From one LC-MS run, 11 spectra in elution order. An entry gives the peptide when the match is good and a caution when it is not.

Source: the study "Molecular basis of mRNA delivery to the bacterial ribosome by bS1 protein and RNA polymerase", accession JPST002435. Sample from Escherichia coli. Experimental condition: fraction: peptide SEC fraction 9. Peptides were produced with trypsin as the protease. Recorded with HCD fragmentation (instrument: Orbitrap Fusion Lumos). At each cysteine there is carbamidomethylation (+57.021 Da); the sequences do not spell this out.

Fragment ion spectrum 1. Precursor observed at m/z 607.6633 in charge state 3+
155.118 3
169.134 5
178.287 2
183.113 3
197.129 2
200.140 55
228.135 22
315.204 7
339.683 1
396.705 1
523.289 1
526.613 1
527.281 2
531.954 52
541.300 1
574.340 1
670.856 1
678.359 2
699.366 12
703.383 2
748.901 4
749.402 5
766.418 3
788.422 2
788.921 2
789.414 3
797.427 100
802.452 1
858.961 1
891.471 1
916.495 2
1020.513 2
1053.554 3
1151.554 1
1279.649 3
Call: NIPVGSTVHNVEMKPGK[+14.0157] (confidence 60%) / NIPVGSTVHNVEMK[+14.0157]PGK (confidence 5%)
Too few site-determining ions to place the modification firmly.
Explained peaks for the leading candidate: 169.134 (internal PV-CO), 197.129 (internal PV), 200.140 (a2), 228.135 (b2), 315.204 (y3), 527.281 (y9++), 531.954 (y15+++), 541.300 (internal PVGSTV), 574.340 (y5), 670.856 (y12++), 699.366 (y13++), 703.383 (y6), 748.901 (y14++), 749.402 (y14++ isotope), 788.422 (y15-H2O++), 788.921 (y15-NH3++), 797.427 (y15++), 802.452 (y7), 916.495 (y8), 1053.554 (y9)

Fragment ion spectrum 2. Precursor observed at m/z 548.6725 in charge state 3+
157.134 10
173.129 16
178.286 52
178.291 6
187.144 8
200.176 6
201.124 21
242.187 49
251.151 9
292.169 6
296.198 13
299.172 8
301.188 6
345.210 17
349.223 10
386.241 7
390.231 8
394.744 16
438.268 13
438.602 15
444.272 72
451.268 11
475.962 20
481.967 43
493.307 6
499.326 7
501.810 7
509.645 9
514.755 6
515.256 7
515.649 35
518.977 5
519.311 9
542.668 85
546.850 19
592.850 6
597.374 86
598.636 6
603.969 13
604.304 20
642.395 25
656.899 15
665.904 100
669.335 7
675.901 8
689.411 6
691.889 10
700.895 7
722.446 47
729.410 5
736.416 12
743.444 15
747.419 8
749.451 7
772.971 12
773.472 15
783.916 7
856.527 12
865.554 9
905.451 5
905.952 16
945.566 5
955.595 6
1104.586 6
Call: GVAKPVHVLTPIASVR (confidence 65%)
Explained peaks: 345.210 (b7++), 394.744 (b8++), 501.810 (b10++), 542.668 (prec-H2O+++), 642.395 (y6), 689.411 (b7), 743.444 (y7), 856.527 (y8), 955.595 (y9)

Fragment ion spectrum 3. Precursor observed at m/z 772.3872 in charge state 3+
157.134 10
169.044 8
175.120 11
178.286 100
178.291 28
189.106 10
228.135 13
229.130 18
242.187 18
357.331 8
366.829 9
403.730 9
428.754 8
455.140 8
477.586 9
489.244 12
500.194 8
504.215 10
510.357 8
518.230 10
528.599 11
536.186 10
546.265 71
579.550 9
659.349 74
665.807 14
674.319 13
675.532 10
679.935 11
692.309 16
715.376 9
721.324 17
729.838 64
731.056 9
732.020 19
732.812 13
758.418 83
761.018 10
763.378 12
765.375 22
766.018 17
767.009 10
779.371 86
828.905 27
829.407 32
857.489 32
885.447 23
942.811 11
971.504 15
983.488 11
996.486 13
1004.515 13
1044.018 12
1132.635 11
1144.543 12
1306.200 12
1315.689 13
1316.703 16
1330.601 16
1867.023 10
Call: LDQAGRPYNEGEQVVIGGNE[+14.0157]R (confidence 40%)
Explained peaks: 175.120 (y1), 228.135 (internal QV), 489.244 (y4), 504.215 (internal PYNE), 546.265 (y5), 659.349 (y6), 665.807 (b12++), 721.324 (b13-NH3++), 729.838 (b13++), 758.418 (y7), 779.371 (b14++), 828.905 (b15++), 829.407 (b15++ isotope), 857.489 (y8), 885.447 (b16++), 1044.018 (y19++), 1144.543 (b10), 1330.601 (b12)

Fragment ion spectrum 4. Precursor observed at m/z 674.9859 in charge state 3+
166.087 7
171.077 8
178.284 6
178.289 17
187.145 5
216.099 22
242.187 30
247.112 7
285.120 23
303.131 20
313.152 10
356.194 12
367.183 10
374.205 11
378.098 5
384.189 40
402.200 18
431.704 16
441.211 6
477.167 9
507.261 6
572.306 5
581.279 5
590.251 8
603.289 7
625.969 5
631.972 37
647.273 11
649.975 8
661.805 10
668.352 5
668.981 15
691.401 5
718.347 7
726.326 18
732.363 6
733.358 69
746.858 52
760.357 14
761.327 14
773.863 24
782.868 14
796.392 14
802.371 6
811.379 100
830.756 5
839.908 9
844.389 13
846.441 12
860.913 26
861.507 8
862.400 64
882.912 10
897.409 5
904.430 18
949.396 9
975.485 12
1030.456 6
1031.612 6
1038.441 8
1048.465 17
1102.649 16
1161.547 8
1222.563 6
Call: unassigned

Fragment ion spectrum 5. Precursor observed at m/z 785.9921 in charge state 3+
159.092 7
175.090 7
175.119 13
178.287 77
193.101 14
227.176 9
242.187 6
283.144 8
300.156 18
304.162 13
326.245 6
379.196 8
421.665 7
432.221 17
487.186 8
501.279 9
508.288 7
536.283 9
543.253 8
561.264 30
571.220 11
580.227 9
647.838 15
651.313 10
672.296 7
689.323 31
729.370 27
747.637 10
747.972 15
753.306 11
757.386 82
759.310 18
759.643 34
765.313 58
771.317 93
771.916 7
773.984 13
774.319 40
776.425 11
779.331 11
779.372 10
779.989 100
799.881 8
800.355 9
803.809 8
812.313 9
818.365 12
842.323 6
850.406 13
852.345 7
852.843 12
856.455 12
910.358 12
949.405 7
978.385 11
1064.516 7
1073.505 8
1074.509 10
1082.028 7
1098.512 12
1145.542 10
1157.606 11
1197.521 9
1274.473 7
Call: IGEVHDGAATMDWMEQEQER + an aluminium ion in place of three protons (+23.958 Da) (site open) (confidence 90%)
Explained peaks: 159.092 (immonium W), 175.119 (y1), 300.156 (b3), 304.162 (y2), 421.665 (y6++), 432.221 (y3), 487.186 (y7++), 508.288 (a5), 536.283 (b5), 543.253 (y4-H2O), 561.264 (y4), 571.220 (y8-H2O++), 580.227 (y8++), 651.313 (b6), 672.296 (y5-NH3), 689.323 (y5), 779.372 (b8), 779.989 (prec-H2O+++), 842.323 (y6), 850.406 (b9), 1197.521 (b12), 1274.473 (y9)

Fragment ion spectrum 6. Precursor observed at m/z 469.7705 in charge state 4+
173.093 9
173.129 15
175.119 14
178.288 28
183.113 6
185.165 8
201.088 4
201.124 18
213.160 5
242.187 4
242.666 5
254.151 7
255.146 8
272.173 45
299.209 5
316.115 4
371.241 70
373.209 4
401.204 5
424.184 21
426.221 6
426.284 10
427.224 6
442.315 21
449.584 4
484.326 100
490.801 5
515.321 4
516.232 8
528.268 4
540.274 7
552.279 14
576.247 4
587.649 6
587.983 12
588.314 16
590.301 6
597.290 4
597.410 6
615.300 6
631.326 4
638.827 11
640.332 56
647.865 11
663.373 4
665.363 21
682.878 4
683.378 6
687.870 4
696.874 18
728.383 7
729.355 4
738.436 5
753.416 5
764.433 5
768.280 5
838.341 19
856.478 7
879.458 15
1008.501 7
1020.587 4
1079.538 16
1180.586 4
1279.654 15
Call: VTAEDVLKPGT[-18.0106]ADILVPR (confidence 50%) / VTAEDVLKPGTAD[-18.0106]ILVPR (confidence 35%)
Too few site-determining ions to place the modification firmly.
Explained peaks for the leading candidate: 173.093 (internal TA), 173.129 (a2), 175.119 (y1), 183.113 (b2-H2O), 185.165 (internal VL-CO), 201.088 (internal AE), 201.124 (b2), 213.160 (internal VL), 242.187 (internal LK), 242.666 (y4++), 254.151 (b3-H2O), 255.146 (y2-NH3), 272.173 (y2), 299.209 (y5++), 316.115 (internal AED), 371.241 (y3), 373.209 (a4), 401.204 (b4), 424.184 (internal PGT[-18.0106]AD), 484.326 (y4), 516.232 (b5), 597.290 (b6-H2O), 597.410 (y5), 615.300 (b6), 631.326 (b13-H2O++), 640.332 (b13++), 687.870 (b14-H2O++), 696.874 (b14++), 728.383 (b7), 738.436 (y14++), 753.416 (b15++), 856.478 (b8), 1020.587 (y10), 1279.654 (b13)

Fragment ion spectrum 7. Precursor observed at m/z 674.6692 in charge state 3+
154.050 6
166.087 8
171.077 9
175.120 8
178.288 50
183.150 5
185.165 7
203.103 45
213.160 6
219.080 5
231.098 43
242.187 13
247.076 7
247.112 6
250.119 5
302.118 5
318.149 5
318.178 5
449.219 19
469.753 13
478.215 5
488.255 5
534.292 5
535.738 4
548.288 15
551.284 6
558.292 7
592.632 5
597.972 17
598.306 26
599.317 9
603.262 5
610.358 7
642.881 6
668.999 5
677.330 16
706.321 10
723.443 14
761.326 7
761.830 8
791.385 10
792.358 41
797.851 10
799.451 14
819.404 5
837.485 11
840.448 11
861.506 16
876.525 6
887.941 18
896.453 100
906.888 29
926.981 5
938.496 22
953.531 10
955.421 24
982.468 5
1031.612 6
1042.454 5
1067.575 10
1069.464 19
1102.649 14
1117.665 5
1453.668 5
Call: SE[+14.0157]PIKGDVLNYDEVME[+14.0157]R (confidence 85%)
Bond coverage: 12 of 16
Explained peaks: 175.120 (y1), 185.165 (internal VL-CO), 203.103 (a2), 213.160 (internal VL), 231.098 (b2), 242.187 (internal IK), 318.178 (y2), 449.219 (y3), 478.215 (y7++), 534.292 (b10++), 548.288 (y4), 597.972 (y15+++), 598.306 (y15+++ isotope), 610.358 (internal PIKGDV), 668.999 (prec-NH3+++), 677.330 (y5), 791.385 (y13++), 792.358 (y6), 840.448 (b8), 887.941 (y15-NH3++), 896.453 (y15++), 953.531 (b9), 955.421 (y7), 1067.575 (b10), 1069.464 (y8), 1453.668 (y12)

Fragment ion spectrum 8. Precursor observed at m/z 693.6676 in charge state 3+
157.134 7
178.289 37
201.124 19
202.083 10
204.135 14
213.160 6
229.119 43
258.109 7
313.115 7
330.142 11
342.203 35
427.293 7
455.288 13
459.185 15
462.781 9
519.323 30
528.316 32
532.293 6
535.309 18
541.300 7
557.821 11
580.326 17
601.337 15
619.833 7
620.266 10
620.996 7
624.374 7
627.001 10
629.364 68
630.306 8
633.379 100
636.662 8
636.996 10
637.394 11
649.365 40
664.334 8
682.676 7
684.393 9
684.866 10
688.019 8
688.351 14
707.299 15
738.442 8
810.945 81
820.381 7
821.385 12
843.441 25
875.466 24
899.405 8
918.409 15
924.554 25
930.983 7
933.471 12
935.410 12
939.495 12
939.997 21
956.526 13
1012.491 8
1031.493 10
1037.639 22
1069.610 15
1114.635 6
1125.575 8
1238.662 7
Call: N[-17.0265]HLNGNGVEIIDISPMGCR (confidence 10%) / NHLN[-17.0265]GNGVEIIDISPMGCR (confidence 10%) / NHLNGN[-17.0265]GVEIIDISPMGCR (confidence 10%)
Too few site-determining ions to place the modification firmly.
Explained peaks for the leading candidate: 620.266 (y5), 630.306 (b12++), 707.299 (y6), 820.381 (y7), 918.409 (b9), 935.410 (y8), 1031.493 (b10)

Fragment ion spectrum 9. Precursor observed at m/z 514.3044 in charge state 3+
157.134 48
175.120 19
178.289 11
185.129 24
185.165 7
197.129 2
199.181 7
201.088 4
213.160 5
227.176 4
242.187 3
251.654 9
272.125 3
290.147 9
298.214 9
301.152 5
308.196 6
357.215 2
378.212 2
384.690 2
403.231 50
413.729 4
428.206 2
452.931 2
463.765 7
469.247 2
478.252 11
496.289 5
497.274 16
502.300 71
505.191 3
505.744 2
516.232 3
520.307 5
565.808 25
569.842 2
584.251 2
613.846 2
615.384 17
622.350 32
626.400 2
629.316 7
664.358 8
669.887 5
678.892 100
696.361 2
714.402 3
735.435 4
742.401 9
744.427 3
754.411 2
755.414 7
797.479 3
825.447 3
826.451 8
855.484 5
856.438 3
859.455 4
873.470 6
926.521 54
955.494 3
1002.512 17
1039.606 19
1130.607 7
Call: unidentified

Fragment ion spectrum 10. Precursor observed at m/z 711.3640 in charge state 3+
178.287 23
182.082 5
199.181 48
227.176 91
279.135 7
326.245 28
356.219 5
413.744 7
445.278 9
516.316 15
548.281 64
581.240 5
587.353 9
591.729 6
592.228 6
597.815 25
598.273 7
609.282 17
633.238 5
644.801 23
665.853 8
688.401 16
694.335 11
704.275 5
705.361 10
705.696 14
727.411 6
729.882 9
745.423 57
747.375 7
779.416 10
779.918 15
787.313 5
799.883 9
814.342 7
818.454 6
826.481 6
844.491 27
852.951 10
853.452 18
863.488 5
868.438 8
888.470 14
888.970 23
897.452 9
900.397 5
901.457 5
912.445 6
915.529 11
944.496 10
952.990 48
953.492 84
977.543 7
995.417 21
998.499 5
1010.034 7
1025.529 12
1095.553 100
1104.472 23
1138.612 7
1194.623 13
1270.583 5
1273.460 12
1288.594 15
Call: SGETE[+14.0157]DATIADLAVGTAAGQIK (confidence 15%) / SGE[+14.0157]TEDATIADLAVGTAAGQIK (confidence 15%) / SGETED[+14.0157]ATIADLAVGTAAGQIK (confidence 5%)
Too few site-determining ions to place the modification firmly.
Explained peaks for the leading candidate: 413.744 (y9-H2O++), 445.278 (y4), 516.316 (y5), 587.353 (y6), 633.238 (b6), 688.401 (y7), 704.275 (b7), 705.361 (prec-H2O+++), 705.696 (prec-H2O+++ isotope), 727.411 (y8-H2O), 745.423 (y8), 787.313 (b8-H2O), 826.481 (y9-H2O), 844.491 (y9), 900.397 (b9-H2O), 915.529 (y10), 1104.472 (b11), 1270.583 (b13-H2O), 1288.594 (b13)

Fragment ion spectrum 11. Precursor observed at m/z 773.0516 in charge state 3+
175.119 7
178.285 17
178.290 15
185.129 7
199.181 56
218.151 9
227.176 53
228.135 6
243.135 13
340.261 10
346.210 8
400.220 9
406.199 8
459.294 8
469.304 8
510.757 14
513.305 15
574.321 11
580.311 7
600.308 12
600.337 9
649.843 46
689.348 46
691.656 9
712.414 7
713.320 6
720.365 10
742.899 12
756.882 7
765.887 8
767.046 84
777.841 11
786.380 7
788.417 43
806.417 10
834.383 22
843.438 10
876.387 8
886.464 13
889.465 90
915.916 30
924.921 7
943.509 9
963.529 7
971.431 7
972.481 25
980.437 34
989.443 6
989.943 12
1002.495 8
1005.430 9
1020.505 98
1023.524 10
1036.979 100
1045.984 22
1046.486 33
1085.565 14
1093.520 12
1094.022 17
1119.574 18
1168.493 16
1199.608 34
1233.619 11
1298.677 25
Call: LASQLSGW[+15.9949]ELN[-17.0265]VMTVDDLQAK (confidence 40%) / LASQLSGWELN[-17.0265]VM[+15.9949]TVDDLQAK (confidence 10%)
Too few site-determining ions to place the modification firmly.
Explained peaks for the leading candidate: 185.129 (b2), 218.151 (y2), 346.210 (y3), 400.220 (b4), 459.294 (y4), 510.757 (y9++), 513.305 (b5), 574.321 (y5), 600.337 (b6), 689.348 (y6), 767.046 (prec-H2O+++), 788.417 (y7), 889.465 (y8), 1002.495 (y9-H2O), 1020.505 (y9), 1093.520 (y20-H2O++), 1094.022 (y20-NH3++), 1119.574 (y10)